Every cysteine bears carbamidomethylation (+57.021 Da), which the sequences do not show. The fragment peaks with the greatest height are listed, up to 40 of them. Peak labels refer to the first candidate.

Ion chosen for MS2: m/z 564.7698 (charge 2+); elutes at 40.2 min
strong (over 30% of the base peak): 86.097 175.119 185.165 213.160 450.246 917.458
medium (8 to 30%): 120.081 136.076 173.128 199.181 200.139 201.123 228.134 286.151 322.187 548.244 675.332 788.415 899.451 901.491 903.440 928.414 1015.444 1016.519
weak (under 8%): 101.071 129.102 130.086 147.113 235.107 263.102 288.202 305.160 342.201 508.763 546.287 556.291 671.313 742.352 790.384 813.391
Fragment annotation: Imm-L/I = 86.097, Imm-F = 120.081, a2 = 173.128, y1 = 175.119, b2 = 201.123, y2-NH3 = 305.160, y2 = 322.187, y4 = 556.291, y5 = 671.313, y6 = 742.352, y7 = 813.391, y8 = 928.414, y9 = 1015.444
ID: ISDAADSFFR (99%)
Elemental formula: C50H73N13O17
Calculated monoisotopic mass: 1127.5247 Da
Error: +0.3 ppm
Explained intensity: 36%
Bonds covered: 8 of 9
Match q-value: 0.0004
Protein's organism: Psylliodes chrysocephalus
Neutral mass: 1127.525 Da
Order not fixed by the main ion series: S7-F8

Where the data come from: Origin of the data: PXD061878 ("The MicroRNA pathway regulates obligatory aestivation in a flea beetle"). The analysed material came from Psylliodes chrysocephalus. Experimental condition: material: whole body, adult females (pool of 4). The digesting enzyme was trypsin. Instrument = Q Exactive; fragmentation = HCD.